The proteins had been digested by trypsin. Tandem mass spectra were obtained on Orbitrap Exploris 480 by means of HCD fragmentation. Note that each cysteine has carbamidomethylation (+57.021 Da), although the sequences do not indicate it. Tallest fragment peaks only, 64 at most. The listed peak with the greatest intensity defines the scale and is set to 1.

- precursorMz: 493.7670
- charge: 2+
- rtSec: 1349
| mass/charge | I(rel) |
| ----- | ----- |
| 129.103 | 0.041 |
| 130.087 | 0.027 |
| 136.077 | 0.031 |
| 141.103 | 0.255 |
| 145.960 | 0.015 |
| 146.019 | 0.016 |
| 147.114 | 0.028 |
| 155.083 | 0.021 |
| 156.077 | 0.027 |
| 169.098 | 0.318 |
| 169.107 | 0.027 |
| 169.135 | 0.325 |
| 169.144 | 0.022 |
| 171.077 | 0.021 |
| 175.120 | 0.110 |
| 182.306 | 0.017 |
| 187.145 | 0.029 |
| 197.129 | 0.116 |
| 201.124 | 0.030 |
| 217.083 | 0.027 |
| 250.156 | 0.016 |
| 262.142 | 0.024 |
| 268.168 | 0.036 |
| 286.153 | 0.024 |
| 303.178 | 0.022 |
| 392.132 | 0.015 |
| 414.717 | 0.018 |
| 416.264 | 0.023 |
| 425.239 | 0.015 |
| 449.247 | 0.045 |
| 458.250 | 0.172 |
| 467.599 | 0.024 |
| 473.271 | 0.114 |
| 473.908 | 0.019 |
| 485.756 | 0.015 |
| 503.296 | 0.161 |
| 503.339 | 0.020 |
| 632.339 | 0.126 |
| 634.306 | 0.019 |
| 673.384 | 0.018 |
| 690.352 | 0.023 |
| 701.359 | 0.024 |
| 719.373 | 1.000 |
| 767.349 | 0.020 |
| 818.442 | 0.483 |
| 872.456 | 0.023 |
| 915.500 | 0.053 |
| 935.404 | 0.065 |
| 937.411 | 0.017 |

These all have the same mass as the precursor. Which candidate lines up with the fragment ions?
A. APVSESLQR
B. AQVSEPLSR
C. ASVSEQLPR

Answer: A

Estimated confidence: near certain, 99%
Peak assignments: 175.120 (y1), 303.178 (y2), 416.264 (y3), 503.296 (y4), 632.339 (y5), 719.373 (y6), 818.442 (y7), 915.500 (y8), 458.250 (y8(2+)), 169.098 (b2), 268.168 (b3), 286.153 (y2-NH3), 701.359 (y6-H2O), 449.247 (y8-H2O(2+)), 250.156 (b3-H2O), 141.103 (a2), 169.135 (PV-CO internal), 197.129 (PV internal), 201.124 (SL internal), 217.083 (SE internal)